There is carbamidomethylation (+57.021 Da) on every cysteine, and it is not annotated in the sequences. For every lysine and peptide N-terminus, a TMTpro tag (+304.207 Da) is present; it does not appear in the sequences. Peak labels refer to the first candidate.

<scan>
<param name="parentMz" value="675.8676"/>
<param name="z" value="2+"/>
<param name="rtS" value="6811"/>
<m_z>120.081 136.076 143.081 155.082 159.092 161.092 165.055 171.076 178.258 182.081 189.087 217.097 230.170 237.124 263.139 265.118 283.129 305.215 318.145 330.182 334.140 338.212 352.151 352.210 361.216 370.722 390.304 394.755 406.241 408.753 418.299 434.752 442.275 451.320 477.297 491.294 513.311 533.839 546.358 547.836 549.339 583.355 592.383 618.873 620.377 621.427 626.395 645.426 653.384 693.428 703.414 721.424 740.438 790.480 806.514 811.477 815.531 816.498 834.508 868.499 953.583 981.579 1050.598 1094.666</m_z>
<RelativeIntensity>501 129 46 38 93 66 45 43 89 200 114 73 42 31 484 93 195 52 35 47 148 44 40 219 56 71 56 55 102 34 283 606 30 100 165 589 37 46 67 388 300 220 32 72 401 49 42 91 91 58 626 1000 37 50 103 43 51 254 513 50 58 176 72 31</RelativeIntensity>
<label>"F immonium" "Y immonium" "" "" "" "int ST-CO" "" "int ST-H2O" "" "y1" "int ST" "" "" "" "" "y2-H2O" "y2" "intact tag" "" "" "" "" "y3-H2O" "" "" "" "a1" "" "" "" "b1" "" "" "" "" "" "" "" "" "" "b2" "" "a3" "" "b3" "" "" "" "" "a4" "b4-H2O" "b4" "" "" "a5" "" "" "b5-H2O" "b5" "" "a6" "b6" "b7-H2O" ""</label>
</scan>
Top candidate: LMATLFSTY, confident, 99%
Monoisotopic mass: 1349.7226 Da | Bonds covered: 8 of 8 | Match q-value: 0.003 | Protein: Myosin-6 (Myh6, Q02566) | Residues: 617-625 | Protein's organism: Mus musculus

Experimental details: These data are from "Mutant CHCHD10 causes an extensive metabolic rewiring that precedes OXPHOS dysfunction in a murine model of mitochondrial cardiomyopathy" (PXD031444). The sample material stems from Mus musculus. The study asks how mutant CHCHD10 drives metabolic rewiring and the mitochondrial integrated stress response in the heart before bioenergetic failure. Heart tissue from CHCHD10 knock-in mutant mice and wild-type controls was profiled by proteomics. Peptides were generated by digestion with trypsin. Spectra were acquired by HCD fragmentation; the instrument was Orbitrap Fusion Lumos.